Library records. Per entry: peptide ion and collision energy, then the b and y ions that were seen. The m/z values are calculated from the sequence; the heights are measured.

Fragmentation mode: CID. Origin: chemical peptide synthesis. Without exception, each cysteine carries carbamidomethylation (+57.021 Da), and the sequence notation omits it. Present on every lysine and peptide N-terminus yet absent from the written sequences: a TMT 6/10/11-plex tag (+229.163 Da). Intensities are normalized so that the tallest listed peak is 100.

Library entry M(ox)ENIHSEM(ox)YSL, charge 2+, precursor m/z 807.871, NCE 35
529.2327 3 y4
543.7580 10 b7^2
617.2757 62 b8^2
620.2911 10 b3
658.2753 3 y5
698.8074 76 b9^2
733.3752 100 b4
742.3234 45 b10^2
745.3073 10 y6
870.4341 38 b5
882.3662 14 y7
957.4661 10 b6
1086.5087 14 b7

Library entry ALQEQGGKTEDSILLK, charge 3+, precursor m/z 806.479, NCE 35
301.2073 26 b1
301.7256 3 y3^2
376.2757 74 y1
414.2914 28 b2
489.3598 61 y2
542.3500 35 b3
574.3422 2 y8^2
602.4438 78 y3
635.8796 25 b8^2
671.3926 51 b4
686.4034 21 b9^2
715.5280 18 y4
750.9247 66 b10^2
752.9712 10 y9^2
781.4819 17 y10^2
799.4511 9 b5
808.4382 29 b11^2
809.9926 12 y11^2
851.9542 42 b12^2
856.4726 14 b6
874.0219 53 y12^2
908.4963 70 b13^2
913.4941 8 b7
917.5869 34 y6
938.5432 41 y13^2
965.0383 100 b14^2
1002.5725 37 y14^2
1021.5803 53 b15^2
1046.6295 13 y7
1059.1145 61 y15^2
1147.6771 20 y8
1270.7520 2 b8
1371.7997 2 b9
1500.8423 2 b10
1615.8691 5 b11
1618.9780 1 y11
1702.9012 1 b12
1815.9852 1 b13

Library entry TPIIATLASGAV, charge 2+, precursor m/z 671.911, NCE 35
654.4388 100 b4
725.4759 50 b5
939.6076 100 b7
1010.6448 100 b8

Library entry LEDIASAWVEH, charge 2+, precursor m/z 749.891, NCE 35
285.1194 16 y2
343.2543 6 b1
384.1878 13 y3
456.7323 15 y8^2
472.2969 6 b2
570.2671 14 y4
587.3238 52 b3
641.3042 7 y5
700.4079 21 b4
728.3362 11 y6
771.4450 26 b5
799.3734 5 y7
858.4770 22 b6
912.4574 35 y8
929.5141 95 b7
1027.4844 3 y9
1115.5934 67 b8
1156.5270 4 y10
1214.6619 76 b9
1343.7045 100 b10

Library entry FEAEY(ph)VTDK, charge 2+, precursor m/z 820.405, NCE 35
376.2757 89 y1
377.2386 28 b1
491.3027 12 y2
506.2812 53 b2
577.3184 22 b3
592.3503 17 y3
691.4188 13 y4
706.3609 28 b4
934.4484 20 y5
949.3906 16 b5
1048.4590 16 b6
1063.4910 6 y6
1134.5282 49 y7
1149.5067 3 b7
1263.5707 7 y8
1264.5336 100 b8

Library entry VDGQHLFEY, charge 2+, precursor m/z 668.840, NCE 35
311.1237 1 y2
329.2386 1 b1
383.7059 40 b5^2
440.2479 50 b6^2
444.2656 6 b2
458.1922 3 y3
504.7247 2 y8^2
513.7822 39 b7^2
571.2762 2 y4
578.3034 100 b8^2
629.3456 14 b4
708.3351 3 y5
766.4045 18 b5
879.4886 22 b6
893.4152 3 y7
1008.4421 3 y8
1026.5570 3 b7

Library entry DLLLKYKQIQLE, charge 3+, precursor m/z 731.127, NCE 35
345.1971 36 b1
458.2812 27 b2
521.3572 100 b5^2
571.3653 45 b3
630.3457 27 y5
684.4493 27 b4
754.4661 27 y8^2
781.5179 36 b7^2
811.0081 55 y9^2
845.5472 100 b8^2
867.5501 27 y10^2
902.0892 91 b9^2
924.0922 100 y11^2
966.1185 73 b10^2
987.6036 18 y6
1022.6605 9 b11^2
1041.7073 9 b5
1150.6670 27 y7

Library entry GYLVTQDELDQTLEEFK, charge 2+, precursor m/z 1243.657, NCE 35
376.2757 12 y1
450.2550 28 b2
523.3442 28 y2
563.3391 47 b3
652.3867 28 y3
662.4075 58 b4
763.4551 21 b5
781.4293 32 y4
891.5137 15 b6
894.5134 21 y5
962.4911 2 y14^2
995.5611 21 y6
1006.5406 92 b7
1123.6196 73 y7
1135.5833 39 b8
1248.6674 8 b9
1351.7307 24 y9
1363.6943 100 b10
1480.7733 59 y10
1491.7528 19 b11
1592.8005 11 b12
1595.8002 34 y11
1705.8846 16 b13
1723.8588 14 y12
1824.9065 65 y13
1834.9272 21 b14
1923.9749 14 y14
1963.9697 20 b15

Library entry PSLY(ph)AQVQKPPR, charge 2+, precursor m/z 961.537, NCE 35
369.2245 59 y3
414.2550 13 b2
477.3083 8 y6^2
527.3391 21 b3
541.3376 1 y7^2
576.8561 35 y8^2
698.3710 5 y9^2
726.4824 58 y4
754.9130 7 y10^2
770.3687 30 b4
777.4283 16 b9^2
798.4290 14 y11^2
825.9547 17 b10^2
841.4058 27 b5
854.5410 43 y5
874.4811 40 b11^2
953.6094 13 y6
969.4644 11 b6
1068.5328 43 b7
1081.6680 37 y7
1152.7051 37 y8
1196.5914 39 b8
1395.7347 26 y9
1508.8187 19 y10
1553.8492 100 b9
1595.8508 6 y11
1650.9021 5 b10
1747.9548 12 b11

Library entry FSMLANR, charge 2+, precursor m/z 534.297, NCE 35
175.1190 28 y1
237.1452 3 y4^2
289.1619 4 y2
360.1990 9 y3
377.2386 31 b1
464.2707 19 b2
473.2831 13 y4
595.3112 66 b3
604.3235 16 y5
691.3556 69 y6
708.3952 100 b4
779.4323 94 b5
893.4752 73 b6

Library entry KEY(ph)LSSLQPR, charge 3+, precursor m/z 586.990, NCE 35
175.1190 2 y1
272.1717 24 y2
294.2177 15 b1^2
358.7390 29 b2^2
400.2303 13 y3
400.7349 3 y7^2
480.2538 17 b3^2
513.3143 8 y4
522.2497 1 y8^2
536.7958 18 b4^2
580.3119 3 b5^2
600.3464 12 y5
623.8279 9 b6^2
680.3699 21 b7^2
687.3784 15 y6
716.4707 4 b2
744.3992 100 b8^2
792.9256 34 b9^2
800.4625 24 y7
1043.4922 8 y8
1172.5348 4 y9